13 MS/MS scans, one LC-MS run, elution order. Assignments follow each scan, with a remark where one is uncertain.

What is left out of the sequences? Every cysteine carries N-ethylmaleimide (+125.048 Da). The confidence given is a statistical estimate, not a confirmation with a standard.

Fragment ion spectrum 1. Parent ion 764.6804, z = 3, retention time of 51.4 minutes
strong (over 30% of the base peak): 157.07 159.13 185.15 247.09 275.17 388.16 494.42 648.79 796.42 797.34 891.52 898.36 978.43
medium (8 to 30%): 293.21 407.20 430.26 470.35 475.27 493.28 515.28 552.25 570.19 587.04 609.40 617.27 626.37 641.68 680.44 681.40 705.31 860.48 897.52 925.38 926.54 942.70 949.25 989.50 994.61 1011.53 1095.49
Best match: [Acetyl]-LHISPSNM[Oxidation]TNQNTPEYMEK
Chance of being right: 0.35
Alternatives: none
Measured neutral mass: 2291.019 Da
Peak labels: [(407.20, "y3"), (796.42, "y6"), (897.52, "y7"), (1011.53, "y8"), (293.21, "b2"), (493.28, "b4"), (247.09, "b4(2+)"), (641.68, "b11(2+)"), (552.25, "y4-H2O"), (275.17, "b2-H2O"), (475.27, "b4-H2O"), (570.19, "y4 or y9(2+)"), (797.34, "y6+i")]

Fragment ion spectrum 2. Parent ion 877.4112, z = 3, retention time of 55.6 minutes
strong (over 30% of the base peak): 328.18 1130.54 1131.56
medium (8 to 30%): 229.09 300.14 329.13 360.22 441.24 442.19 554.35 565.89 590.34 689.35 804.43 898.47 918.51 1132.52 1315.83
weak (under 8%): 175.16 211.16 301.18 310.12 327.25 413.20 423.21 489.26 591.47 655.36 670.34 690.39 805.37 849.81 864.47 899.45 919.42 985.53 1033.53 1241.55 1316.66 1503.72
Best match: [Acetyl]-EGVILTNESAASTGQPDNDVTEGQR
Chance of being right: 0.85
Alternatives: none
Molecular formula: C106H172N32O46
Precursor mass error: +0.5 ppm
Share of listed intensity explained: 86%
Measured neutral mass: 2629.212 Da
Order not fixed by the main ion series: E1-G2, N7-E8, S12-Q15, G23-Q24
Peak labels: [(175.16, "y1"), (360.22, "y3"), (489.26, "y4"), (590.34, "y5"), (689.35, "y6"), (804.43, "y7"), (918.51, "y8"), (1033.53, "y9"), (1130.54, "y10"), (565.89, "y10(2+)"), (1503.72, "y14"), (229.09, "b2"), (328.18, "b3"), (441.24, "b4"), (554.35, "b5"), (655.36, "b6"), (898.47, "b8"), (985.53, "b9"), (1241.55, "y11-NH3"), (211.16, "b2-H2O"), (310.12, "b3-H2O"), (423.21, "b4-H2O"), (300.14, "a3"), (413.20, "a4"), (1315.83, "b13 or y12"), (591.47, "y5+i"), (690.39, "y6+i"), (899.45, "b8+i"), (919.42, "y8+i"), (1131.56, "y10+i")]

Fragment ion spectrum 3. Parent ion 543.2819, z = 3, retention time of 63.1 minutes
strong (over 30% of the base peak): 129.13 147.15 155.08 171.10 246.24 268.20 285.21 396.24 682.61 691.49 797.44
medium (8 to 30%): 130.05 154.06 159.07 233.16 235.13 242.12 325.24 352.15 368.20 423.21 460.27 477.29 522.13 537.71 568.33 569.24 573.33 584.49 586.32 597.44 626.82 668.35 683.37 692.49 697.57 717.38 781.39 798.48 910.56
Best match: [Carbamyl]-KWQTMIEAHVDVK
Chance of being right: 0.80
Alternatives: none
Measured neutral mass: 1626.824 Da
Peak labels: [(147.15, "y1"), (246.24, "y2"), (460.27, "y4"), (597.44, "y5"), (668.35, "y6"), (797.44, "y7"), (910.56, "y8"), (129.13, "y1-H2O"), (626.82, "y11-H2O(2+)"), (159.07, "imm. W"), (798.48, "y7+i")]

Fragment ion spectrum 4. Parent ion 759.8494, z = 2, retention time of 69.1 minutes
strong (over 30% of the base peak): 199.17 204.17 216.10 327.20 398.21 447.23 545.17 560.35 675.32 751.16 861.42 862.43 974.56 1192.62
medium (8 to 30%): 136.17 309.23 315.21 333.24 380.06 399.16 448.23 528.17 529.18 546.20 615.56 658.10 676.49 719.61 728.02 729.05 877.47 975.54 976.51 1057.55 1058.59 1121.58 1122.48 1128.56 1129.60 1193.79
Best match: [Delta:H(2)C(2)]-DGQAM[Oxidation]LWDLNEGK
Chance of being right: 0.80
Alternatives: none
Measured neutral mass: 1517.684 Da
Peak labels: [(204.17, "y2"), (333.24, "y3"), (447.23, "y4"), (560.35, "y5"), (675.32, "y6"), (861.42, "y7"), (974.56, "y8"), (1121.58, "y9"), (1192.62, "y10"), (199.17, "b2"), (327.20, "b3"), (398.21, "b4"), (545.17, "b5"), (315.21, "y3-H2O"), (309.23, "b3-H2O"), (380.06, "b4-H2O"), (528.17, "b5-NH3"), (751.16, "precursor-H2O(2+)"), (399.16, "b4+i"), (546.20, "b5+i"), (676.49, "y6+i"), (862.43, "y7+i"), (975.54, "y8+i"), (1122.48, "y9+i"), (1193.79, "y10+i")]

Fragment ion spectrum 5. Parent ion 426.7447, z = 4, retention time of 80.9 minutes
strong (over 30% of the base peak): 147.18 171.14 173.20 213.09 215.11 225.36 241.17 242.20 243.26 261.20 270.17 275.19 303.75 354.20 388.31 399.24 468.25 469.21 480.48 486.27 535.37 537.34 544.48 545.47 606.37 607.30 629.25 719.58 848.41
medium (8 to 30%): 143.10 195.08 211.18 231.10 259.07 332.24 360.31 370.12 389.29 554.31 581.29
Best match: [Acetyl]-KVESLQEEIAFLKK
Chance of being right: 0.90
Alternatives: none
Molecular formula: C78H130N18O24
Precursor mass error: -0.5 ppm
Share of listed intensity explained: 53%
Measured neutral mass: 1702.950 Da
Order not fixed by the main ion series: L5-E7
Peak labels: [(147.18, "y1"), (275.19, "y2"), (388.31, "y3"), (535.37, "y4"), (606.37, "y5"), (303.75, "y5(2+)"), (719.58, "y6"), (360.31, "y6(2+)"), (848.41, "y7"), (171.14, "b1"), (270.17, "b2"), (399.24, "b3"), (486.27, "b4"), (468.25, "b4-H2O"), (581.29, "b5-H2O"), (143.10, "a1"), (242.20, "a2"), (607.30, "y5+i")]

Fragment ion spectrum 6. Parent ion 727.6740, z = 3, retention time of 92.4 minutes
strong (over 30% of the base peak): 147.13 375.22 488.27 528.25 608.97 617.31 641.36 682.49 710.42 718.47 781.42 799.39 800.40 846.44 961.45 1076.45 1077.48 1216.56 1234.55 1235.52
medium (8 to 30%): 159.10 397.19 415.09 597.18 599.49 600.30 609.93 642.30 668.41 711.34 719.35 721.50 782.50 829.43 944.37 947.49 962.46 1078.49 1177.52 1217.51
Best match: [Carbamyl]-KEDLISAFGTDDQTEICK
Chance of being right: 0.55
Alternatives: none
Measured neutral mass: 2180.000 Da
Peak labels: [(147.13, "y1"), (375.22, "y2"), (488.27, "y3"), (617.31, "y4"), (718.47, "y5"), (846.44, "y6"), (961.45, "y7"), (1076.45, "y8"), (1177.52, "y9"), (1234.55, "y10"), (947.49, "b8"), (668.41, "b12(2+)"), (600.30, "y4-NH3"), (829.43, "y6-NH3"), (944.37, "y7-NH3"), (719.35, "y5+i"), (962.46, "y7+i"), (1235.52, "y10+i")]

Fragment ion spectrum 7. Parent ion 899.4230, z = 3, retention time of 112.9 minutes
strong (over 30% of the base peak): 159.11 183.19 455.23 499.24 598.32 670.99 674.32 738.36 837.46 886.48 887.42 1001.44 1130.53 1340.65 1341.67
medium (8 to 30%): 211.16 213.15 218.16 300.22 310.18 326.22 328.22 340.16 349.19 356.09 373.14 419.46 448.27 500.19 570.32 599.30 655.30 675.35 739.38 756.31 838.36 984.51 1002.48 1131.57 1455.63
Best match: [Acetyl]-VWGNVGTVEWADPIEDPDPEVMAK
Chance of being right: 0.85
Alternatives: none
Molecular formula: C121H178N28O40S
Precursor mass error: -0.2 ppm
Share of listed intensity explained: 83%
Measured neutral mass: 2695.247 Da
Order not fixed by the main ion series: V1-W2, G3-N4, V8-E9, W10-A11, P13-I14, P17-D18, P19-E20, A23-K24
Peak labels: [(218.16, "y2"), (349.19, "y3"), (448.27, "y4"), (674.32, "y6"), (886.48, "y8"), (1001.44, "y9"), (1130.53, "y10"), (1340.65, "y12"), (670.99, "y12(2+)"), (1455.63, "y13"), (328.22, "b2"), (499.24, "b4"), (598.32, "b5"), (655.30, "b6"), (756.31, "b7"), (984.51, "b9"), (310.18, "b2-H2O"), (738.36, "b7-H2O"), (837.46, "b8-H2O"), (300.22, "a2"), (570.32, "a5"), (159.11, "imm. W"), (500.19, "b4+i"), (599.30, "b5+i"), (675.35, "y6+i"), (838.36, "b8-H2O+i"), (887.42, "y8+i"), (1002.48, "y9+i"), (1131.57, "y10+i"), (1341.67, "y12+i")]

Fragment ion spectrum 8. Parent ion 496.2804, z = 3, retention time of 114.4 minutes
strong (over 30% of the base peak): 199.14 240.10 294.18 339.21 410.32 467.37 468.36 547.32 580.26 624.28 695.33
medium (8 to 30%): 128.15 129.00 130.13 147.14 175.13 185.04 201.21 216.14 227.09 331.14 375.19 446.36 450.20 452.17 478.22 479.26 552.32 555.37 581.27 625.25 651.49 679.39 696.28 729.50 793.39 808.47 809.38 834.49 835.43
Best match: [Delta:H(2)C(2)]-VNVAGLVLAGSADFK
Chance of being right: 0.90
Alternatives: none
Precursor mass error: +0.2 ppm
Share of listed intensity explained: 56%
Measured neutral mass: 1485.819 Da
Order not fixed by the main ion series: V1-N2, G10-D13
Peak labels: [(147.14, "y1"), (294.18, "y2"), (624.28, "y6"), (695.33, "y7"), (808.47, "y8"), (240.10, "b2"), (339.21, "b3"), (410.32, "b4"), (467.37, "b5"), (580.26, "b6"), (679.39, "b7"), (450.20, "b5-NH3"), (552.32, "a6"), (468.36, "b5+i"), (581.27, "b6+i"), (625.25, "y6+i"), (696.28, "y7+i")]

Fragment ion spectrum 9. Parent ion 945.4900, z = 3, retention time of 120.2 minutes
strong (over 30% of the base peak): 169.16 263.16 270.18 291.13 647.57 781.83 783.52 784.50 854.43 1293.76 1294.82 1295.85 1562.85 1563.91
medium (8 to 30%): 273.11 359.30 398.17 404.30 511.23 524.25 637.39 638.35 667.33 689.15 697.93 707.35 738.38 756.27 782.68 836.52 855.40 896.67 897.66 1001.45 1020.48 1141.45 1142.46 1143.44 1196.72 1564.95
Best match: [Acetyl]-TFITSDFM[Oxidation]TGIPATPGNEIPVEVVLK
Chance of being right: 0.35
Alternatives: none
Measured neutral mass: 2833.448 Da
Peak labels: [(359.30, "y3"), (783.52, "y7"), (896.67, "y8"), (1196.72, "y11"), (1293.76, "y12"), (647.57, "y12(2+)"), (697.93, "y13(2+)"), (1562.85, "y15"), (781.83, "y15(2+)"), (291.13, "b2"), (404.30, "b3"), (707.35, "b6"), (854.43, "b7"), (1001.45, "b8"), (689.15, "y13-H2O(2+)"), (273.11, "b2-H2O"), (1141.45, "b10-H2O"), (263.16, "a2"), (784.50, "y7+i"), (855.40, "b7+i"), (1142.46, "b10-H2O+i"), (1294.82, "y12+i"), (1563.91, "y15+i")]

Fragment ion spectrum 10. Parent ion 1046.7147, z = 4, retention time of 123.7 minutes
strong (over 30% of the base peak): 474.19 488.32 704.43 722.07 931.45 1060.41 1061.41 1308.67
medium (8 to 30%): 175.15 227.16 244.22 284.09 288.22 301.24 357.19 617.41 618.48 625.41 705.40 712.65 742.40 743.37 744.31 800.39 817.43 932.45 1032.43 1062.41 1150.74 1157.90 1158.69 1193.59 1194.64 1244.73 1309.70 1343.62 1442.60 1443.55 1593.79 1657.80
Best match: SRDN[Deamidated]GPDGMEPEGVIESNWNEIVDSFDDM[Oxidation]NLSESLLR
Chance of being right: 0.90
Alternatives: SR[Deamidated]DNGPDGMEPEGVIESNWNEIVDSFDDM[Oxidation]NLSESLLR (confidence 0.05)
Positional isomers that this scan does not fully resolve.
Molecular formula: C174H267N47O69S2
Precursor mass error: +0.6 ppm
Share of listed intensity explained: 77%
Measured neutral mass: 4182.830 Da
Order not fixed by the main ion series: S1-R2, D3-N4, G5-D7, M9-E10, P11-G13, I15-E21, I22-V23, D24-F26, D28-N30, S34-L35
Peak labels (first sequence): [(175.15, "y1"), (288.22, "y2"), (488.32, "y4"), (617.41, "y5"), (704.43, "y6"), (817.43, "y7"), (1193.59, "y10"), (1308.67, "y11"), (1657.80, "y14"), (244.22, "b2"), (474.19, "b4"), (743.37, "b7"), (800.39, "b8"), (1060.41, "b10"), (1343.62, "b13"), (1442.60, "b14"), (722.07, "b14(2+)"), (1157.90, "b21(2+)"), (227.16, "b2-NH3"), (1032.43, "a10"), (931.45, "b9 or y8"), (705.40, "y6+i"), (744.31, "b7+i"), (1061.41, "b10+i"), (1309.70, "y11+i"), (1443.55, "b14+i")]

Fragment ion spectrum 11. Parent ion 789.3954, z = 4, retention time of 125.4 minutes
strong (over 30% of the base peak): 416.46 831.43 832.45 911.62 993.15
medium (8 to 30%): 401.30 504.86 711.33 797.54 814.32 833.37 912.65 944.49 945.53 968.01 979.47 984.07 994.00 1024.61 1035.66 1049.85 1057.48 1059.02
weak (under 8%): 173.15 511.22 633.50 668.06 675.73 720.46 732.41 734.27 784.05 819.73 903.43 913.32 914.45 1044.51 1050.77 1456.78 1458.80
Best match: unassigned
Measured neutral mass: 3153.552 Da

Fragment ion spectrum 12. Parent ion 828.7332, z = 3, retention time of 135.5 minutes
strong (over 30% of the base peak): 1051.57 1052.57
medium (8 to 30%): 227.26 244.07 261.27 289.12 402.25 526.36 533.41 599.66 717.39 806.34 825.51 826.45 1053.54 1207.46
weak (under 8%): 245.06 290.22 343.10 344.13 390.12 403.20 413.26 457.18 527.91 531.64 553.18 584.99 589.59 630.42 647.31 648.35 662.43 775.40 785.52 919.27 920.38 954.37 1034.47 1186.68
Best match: [Acetyl]-VFIMDSCDELIPEYLNFIR
Chance of being right: 0.90
Alternatives: none
Molecular formula: C114H170N24O34S2
Precursor mass error: +1.0 ppm
Share of listed intensity explained: 67%
Measured neutral mass: 2483.178 Da
Order not fixed by the main ion series: V1-F2, S6-E9, L15-R19
Peak labels: [(662.43, "y5"), (825.51, "y6"), (413.26, "y6(2+)"), (954.37, "y7"), (1051.57, "y8"), (526.36, "y8(2+)"), (289.12, "b2"), (402.25, "b3"), (533.41, "b4"), (648.35, "b5"), (1207.46, "b9"), (1034.47, "y8-NH3"), (261.27, "a2"), (717.39, "b11(2+) or b6-H2O"), (403.20, "b3+i"), (826.45, "y6+i"), (1052.57, "y8+i")]

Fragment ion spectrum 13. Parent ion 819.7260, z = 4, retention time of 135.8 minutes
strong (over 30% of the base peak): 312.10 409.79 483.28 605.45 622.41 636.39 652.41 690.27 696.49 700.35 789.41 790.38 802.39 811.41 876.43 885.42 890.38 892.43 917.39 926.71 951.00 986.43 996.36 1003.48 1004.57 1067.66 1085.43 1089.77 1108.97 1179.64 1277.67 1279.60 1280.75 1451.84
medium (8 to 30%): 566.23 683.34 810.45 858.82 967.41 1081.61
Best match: [Delta:H(2)C(2)]-KGGISNILEELVVQPLLVSVSALTLATETVR
Chance of being right: 0.30
Alternatives: none
Measured neutral mass: 3274.875 Da
Peak labels: [(605.45, "y5"), (789.41, "y7"), (890.38, "y8"), (1003.48, "y9"), (885.42, "y17(2+)"), (696.49, "b7"), (1067.66, "b10"), (1279.60, "b12"), (802.39, "b15(2+)"), (858.82, "b16(2+)"), (566.23, "b6-NH3")]

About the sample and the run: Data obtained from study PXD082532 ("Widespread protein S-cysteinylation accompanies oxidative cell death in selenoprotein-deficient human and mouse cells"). Species in the dataset: Homo sapiens and Mus musculus. Experimental condition: extract: in-gel tryptic digest. Protease used: trypsin. Acquired on Orbitrap Fusion Lumos with HCD. Expect fragment mass errors of up to 0.5 m/z.